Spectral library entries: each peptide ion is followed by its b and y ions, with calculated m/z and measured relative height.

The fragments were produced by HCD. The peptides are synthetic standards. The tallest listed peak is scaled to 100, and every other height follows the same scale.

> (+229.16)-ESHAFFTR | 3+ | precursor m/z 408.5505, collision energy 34
175.119; 17 y1 | 276.167; 9 y2 | 285.655; 2 y4++
292.156; 100 b3++ | 327.674; 20 b4++ | 359.213; 14 b1
389.703; 3 y6++ | 401.208; 3 b5++ | 423.235; 23 y3
433.219; 2 y7++ | 446.245; 30 b2 | 570.303; 28 y4
583.304; 8 b3 | 641.341; 21 y5 | 654.341; 2 b4

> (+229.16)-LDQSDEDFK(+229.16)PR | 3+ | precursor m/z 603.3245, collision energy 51
175.119; 52 y1 | 272.172; 56 y2 | 315.218; 2 y3++
343.254; 33 b1 | 388.753; 14 y4++ | 446.266; 1 y5++
458.281; 100 b2 | 510.787; 2 y6++ | 586.340; 18 b3
629.430; 2 y3 | 673.372; 6 b4 | 776.498; 10 y4
788.399; 16 b5 | 891.525; 1 y5 | 917.441; 2 b6
1020.568; 2 y6 | 1032.468; 8 b7 | 1222.627; 1 y8

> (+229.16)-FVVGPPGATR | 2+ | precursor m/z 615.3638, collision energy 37
175.119; 38 y1 | 276.167; 4 y2 | 347.204; 2 y3
377.239; 69 b1 | 404.225; 2 y4 | 476.307; 71 b2
501.278; 6 y5 | 575.375; 47 b3 | 598.331; 30 y6
632.397; 100 b4 | 655.352; 65 y7 | 729.450; 5 b5
754.421; 68 y8 | 853.489; 66 y9 | 883.524; 16 b7
954.561; 15 b8 | 1055.609; 15 b9

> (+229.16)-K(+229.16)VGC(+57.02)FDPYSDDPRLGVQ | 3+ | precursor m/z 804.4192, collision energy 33
147.076; 2 y1 | 294.218; 1 b1++ | 343.752; 2 b2++
372.263; 1 b3++ | 452.278; 4 b4++ | 525.812; 3 b5++
583.326; 88 b6++ | 587.428; 3 b1 | 623.807; 1 y11++
631.852; 4 b7++ | 669.404; 100 y6 | 686.497; 1 b2
713.384; 6 b8++ | 756.900; 2 b9++ | 784.431; 1 y7
814.413; 5 b10++ | 871.927; 49 b11++ | 986.490; 2 y9
1165.644; 7 b6 | 1246.606; 7 y11

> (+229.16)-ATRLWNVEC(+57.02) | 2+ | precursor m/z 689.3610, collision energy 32
179.048; 24 y1 | 301.207; 4 b1 | 308.091; 8 y2
336.224; 2 b4++ | 402.255; 2 b2 | 407.159; 2 y3
429.263; 8 b5++ | 486.285; 20 b6++ | 535.819; 21 b7++
558.356; 4 b3 | 600.340; 100 b8++ | 671.440; 3 b4
857.519; 2 b5 | 971.562; 5 b6 | 976.467; 2 y7
1070.631; 5 b7 | 1077.515; 3 y8 | 1199.673; 5 b8

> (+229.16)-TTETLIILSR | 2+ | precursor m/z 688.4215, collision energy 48
175.119; 78 y1 | 262.151; 18 y2 | 331.218; 26 b1
375.235; 9 y3 | 432.266; 14 b2 | 488.319; 13 y4
561.308; 47 b3 | 601.403; 6 y5 | 662.356; 100 b4
714.487; 7 y6 | 775.440; 87 b5 | 815.535; 11 y7
888.524; 26 b6 | 944.578; 5 y8 | 1001.608; 4 b7
1045.625; 4 y9

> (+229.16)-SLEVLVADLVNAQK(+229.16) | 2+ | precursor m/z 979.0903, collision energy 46
317.202; 37 b1 | 376.276; 19 y1 | 430.286; 25 b2
504.334; 9 y2 | 559.329; 100 b3 | 575.371; 9 y3
658.397; 51 b4 | 689.414; 9 y4 | 771.481; 32 b5
788.483; 3 y5 | 870.550; 9 b6 | 901.567; 3 y6
941.587; 3 b7 | 1056.614; 12 b8 | 1087.631; 1 y8
1169.698; 1 b9

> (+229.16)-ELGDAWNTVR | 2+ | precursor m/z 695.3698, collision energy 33
175.119; 40 y1 | 274.187; 7 y2 | 359.213; 41 b1
375.235; 5 y3 | 489.278; 2 y4 | 529.318; 5 b3
644.345; 87 b4 | 675.357; 5 y5 | 715.382; 45 b5
746.394; 100 y6 | 861.421; 6 y7 | 901.462; 29 b6
918.443; 22 y8 | 1015.505; 19 b7 | 1031.527; 39 y9
1116.552; 13 b8

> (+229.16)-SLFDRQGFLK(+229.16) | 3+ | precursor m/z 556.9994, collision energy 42
317.202; 40 b1 | 376.276; 100 y1 | 424.745; 24 b5++
430.286; 59 b2 | 489.308; 37 y6++ | 489.360; 55 y2
517.285; 3 b7++ | 546.822; 3 y7++ | 577.355; 38 b3
590.819; 7 b8++ | 620.356; 12 y8++ | 636.428; 22 y3
647.361; 7 b9++ | 676.898; 9 y9++ | 692.382; 73 b4
821.508; 28 y5 | 848.483; 6 b5

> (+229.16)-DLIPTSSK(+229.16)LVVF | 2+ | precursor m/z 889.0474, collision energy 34
265.155; 1 y2 | 345.197; 59 b1 | 458.281; 100 b2
571.365; 89 b3 | 650.897; 21 b8++ | 668.418; 2 b4
707.440; 33 b9++ | 756.974; 36 b10++ | 769.466; 2 b5
806.508; 18 b11++ | 834.565; 2 y5 | 856.498; 2 b6
921.597; 2 y6 | 1008.629; 3 y7 | 1109.677; 2 y8
1206.729; 30 y9 | 1319.814; 2 y10 | 1432.898; 1 y11

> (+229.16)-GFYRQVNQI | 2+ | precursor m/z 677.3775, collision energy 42
132.102; 8 y1 | 260.160; 6 y2 | 287.192; 41 b1
374.203; 8 y3 | 377.216; 78 b4++ | 434.260; 100 b2
441.245; 24 b5++ | 490.779; 14 b6++ | 547.801; 52 b7++
597.323; 85 b3 | 611.830; 19 b8++ | 753.424; 43 b4
757.432; 5 y6 | 881.483; 6 b5 | 920.495; 13 y7
980.552; 8 b6 | 1094.594; 9 b7

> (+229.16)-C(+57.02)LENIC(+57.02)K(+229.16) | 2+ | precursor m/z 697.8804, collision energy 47
376.276; 27 y1 | 390.201; 100 b1 | 503.285; 24 b2
536.306; 34 y2 | 632.328; 39 b3 | 649.390; 8 y3
746.370; 42 b4 | 763.433; 6 y4 | 859.455; 4 b5
892.476; 3 y5 | 1005.560; 2 y6 | 1019.485; 1 b6

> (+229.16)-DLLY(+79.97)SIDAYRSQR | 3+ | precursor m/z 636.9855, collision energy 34
175.119; 14 y1 | 273.659; 4 y4++ | 303.178; 2 y2
345.197; 11 b1 | 355.191; 6 y5++ | 390.210; 7 y3
390.709; 100 y6++ | 448.223; 15 y7++ | 458.281; 6 b2
504.765; 2 y8++ | 548.281; 3 y9++ | 571.365; 13 b3
669.796; 2 y10++ | 726.338; 2 y11++ | 760.373; 3 b10++
780.411; 2 y6 | 782.880; 7 y12++ | 814.395; 6 b4
867.919; 5 b12++ | 901.427; 5 b5 | 1014.511; 2 b6
1129.538; 10 b7